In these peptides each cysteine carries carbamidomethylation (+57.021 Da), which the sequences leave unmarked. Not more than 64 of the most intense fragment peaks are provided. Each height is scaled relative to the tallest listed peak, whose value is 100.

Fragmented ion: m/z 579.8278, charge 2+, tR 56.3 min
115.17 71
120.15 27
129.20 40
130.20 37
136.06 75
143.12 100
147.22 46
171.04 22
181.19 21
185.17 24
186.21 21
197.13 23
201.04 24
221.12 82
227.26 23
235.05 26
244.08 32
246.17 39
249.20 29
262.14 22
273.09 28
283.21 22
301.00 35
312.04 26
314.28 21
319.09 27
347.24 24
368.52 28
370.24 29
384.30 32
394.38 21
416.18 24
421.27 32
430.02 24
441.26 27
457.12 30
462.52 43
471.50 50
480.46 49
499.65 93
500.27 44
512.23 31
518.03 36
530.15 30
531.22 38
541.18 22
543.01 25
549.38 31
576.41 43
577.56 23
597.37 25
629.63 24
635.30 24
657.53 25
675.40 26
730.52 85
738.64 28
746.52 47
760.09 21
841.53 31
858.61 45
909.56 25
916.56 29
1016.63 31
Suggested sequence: (carb)-VGTQTVNAVVK
Confidence: 0.85
Mods: carbamylation on the N-terminus
Theoretical neutral mass: 1157.6404 Da
Error: +0.5 ppm
Backbone bonds with an ion: 8 of 10
Source protein: Sulfate adenylyltransferase subunit 1 (cysN, A9W4X1)
Precursor neutral mass: 1157.641 Da
Residues the ladder does not order: V6-N7, A8-V9
What each peak is:
115.17 71 a1
120.15 27 none
129.20 40 y1-H2O
130.20 37 none
136.06 75 none
143.12 100 b1
147.22 46 y1
171.04 22 none
181.19 21 none
185.17 24 none
186.21 21 none
197.13 23 none
201.04 24 none
221.12 82 none
227.26 23 none
235.05 26 none
244.08 32 none
246.17 39 y2
249.20 29 none
262.14 22 none
273.09 28 a3
283.21 22 b3-H2O
301.00 35 b3
312.04 26 none
314.28 21 none
319.09 27 none
347.24 24 none
368.52 28 none
370.24 29 none
384.30 32 none
394.38 21 none
416.18 24 y4
421.27 32 none
430.02 24 y8++
441.26 27 none
457.12 30 none
462.52 43 none
471.50 50 none
480.46 49 y9++
499.65 93 none
500.27 44 none
512.23 31 none
518.03 36 none
530.15 30 b5 or y5
531.22 38 none
541.18 22 none
543.01 25 none
549.38 31 none
576.41 43 none
577.56 23 none
597.37 25 none
629.63 24 y6
635.30 24 none
657.53 25 none
675.40 26 none
730.52 85 y7
738.64 28 none
746.52 47 none
760.09 21 none
841.53 31 none
858.61 45 y8
909.56 25 none
916.56 29 none
1016.63 31 y10

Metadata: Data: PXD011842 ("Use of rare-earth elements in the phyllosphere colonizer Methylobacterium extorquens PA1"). The sample under study is from Methylorubrum extorquens PA1. Sample conditions: strain: PA1; material: bacterial cells. The enzyme used for digestion was trypsin. Acquisition: HCD on Orbitrap Fusion. Fragment m/z values are accurate only to about 0.5.